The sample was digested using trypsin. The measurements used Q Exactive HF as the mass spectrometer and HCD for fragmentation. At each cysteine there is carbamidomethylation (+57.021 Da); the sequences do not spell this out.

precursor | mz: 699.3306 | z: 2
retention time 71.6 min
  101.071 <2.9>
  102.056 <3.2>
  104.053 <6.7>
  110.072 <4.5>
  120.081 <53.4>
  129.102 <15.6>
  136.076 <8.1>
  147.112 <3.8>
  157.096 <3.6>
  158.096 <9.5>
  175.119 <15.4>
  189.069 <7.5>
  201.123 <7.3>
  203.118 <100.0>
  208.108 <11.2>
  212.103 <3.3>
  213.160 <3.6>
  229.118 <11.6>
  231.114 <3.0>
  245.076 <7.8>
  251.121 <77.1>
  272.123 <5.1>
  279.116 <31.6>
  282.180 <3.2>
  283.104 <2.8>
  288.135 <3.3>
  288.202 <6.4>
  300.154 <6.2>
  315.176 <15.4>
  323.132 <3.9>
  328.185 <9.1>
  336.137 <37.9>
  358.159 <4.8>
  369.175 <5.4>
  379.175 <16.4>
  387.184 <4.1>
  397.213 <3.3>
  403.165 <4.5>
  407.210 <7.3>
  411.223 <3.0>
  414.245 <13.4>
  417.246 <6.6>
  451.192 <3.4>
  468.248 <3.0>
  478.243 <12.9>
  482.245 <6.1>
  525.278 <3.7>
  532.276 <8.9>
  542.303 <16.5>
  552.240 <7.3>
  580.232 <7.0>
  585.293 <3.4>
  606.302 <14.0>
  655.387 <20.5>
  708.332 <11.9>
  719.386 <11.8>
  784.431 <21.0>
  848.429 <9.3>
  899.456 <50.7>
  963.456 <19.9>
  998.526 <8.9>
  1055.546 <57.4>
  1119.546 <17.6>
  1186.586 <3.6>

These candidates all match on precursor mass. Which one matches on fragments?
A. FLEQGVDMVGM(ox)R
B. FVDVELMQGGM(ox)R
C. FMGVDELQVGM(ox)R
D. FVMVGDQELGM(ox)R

Choose C, FMGVDELQVGM(ox)R.

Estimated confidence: 0.99
Annotation: 251.121 is a2, 1055.546 is y10-CH4SO, 120.081 is immonium F, 899.456 is y8-CH4SO, 336.137 is b3, 279.116 is b2, 784.431 is y7-CH4SO, 655.387 is y6-CH4SO, 963.456 is y8, 1119.546 is y10, 542.303 is y5-CH4SO, 379.175 is y3, 175.119 is y1, 315.176 is y3-CH4SO, 606.302 is y5, 414.245 is y4-CH4SO, 478.243 is y4, 719.386 is y6, 848.429 is y7, 998.526 is y9-CH4SO, 104.053 is immonium M, 272.123 is int. GVD, 358.159 is int. DEL, 403.165 is int. MGVD, 1186.586 is y11-CH4SO, 288.135 is int. MGV, 102.056 is immonium E, 101.071 is immonium Q